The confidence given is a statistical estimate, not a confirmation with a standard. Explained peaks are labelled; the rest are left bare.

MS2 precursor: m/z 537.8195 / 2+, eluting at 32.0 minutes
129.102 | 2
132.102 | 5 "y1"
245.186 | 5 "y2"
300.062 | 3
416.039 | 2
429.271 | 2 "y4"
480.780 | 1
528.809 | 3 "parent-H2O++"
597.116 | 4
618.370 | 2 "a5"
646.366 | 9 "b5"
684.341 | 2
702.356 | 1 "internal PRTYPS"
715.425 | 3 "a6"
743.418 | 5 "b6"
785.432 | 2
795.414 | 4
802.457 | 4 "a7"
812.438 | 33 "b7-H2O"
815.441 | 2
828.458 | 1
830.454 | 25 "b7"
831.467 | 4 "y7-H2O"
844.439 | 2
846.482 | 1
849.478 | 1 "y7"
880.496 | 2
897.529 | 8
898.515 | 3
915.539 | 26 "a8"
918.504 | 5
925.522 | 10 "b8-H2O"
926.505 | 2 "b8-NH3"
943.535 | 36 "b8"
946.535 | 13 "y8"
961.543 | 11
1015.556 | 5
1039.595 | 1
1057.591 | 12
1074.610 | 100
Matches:
- KPRTYPSLL (0.99)
Modifications: none; Elemental formula: C50H83N13O13; Calculated monoisotopic mass: 1073.6233 Da; Error: +1.0 ppm; Share of listed intensity explained: 52%; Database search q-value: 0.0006; Residues whose order the peaks leave open: R3-Y5

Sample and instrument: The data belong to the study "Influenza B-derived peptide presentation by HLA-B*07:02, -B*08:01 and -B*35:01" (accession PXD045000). The material is from Homo sapiens. Recorded for this sample: strain: C1R.B*07:02; material: B-lymphoblastoid cells; genotype: transfected with HLA-B*07:02; treatment: uninfected; extract: HLA class I peptides immunopurified with W6/32 antibody; fraction: pool 8. Keep in mind that nobody digested this sample with a protease before measuring it. The mass spectrometer used for acquisition was Q Exactive.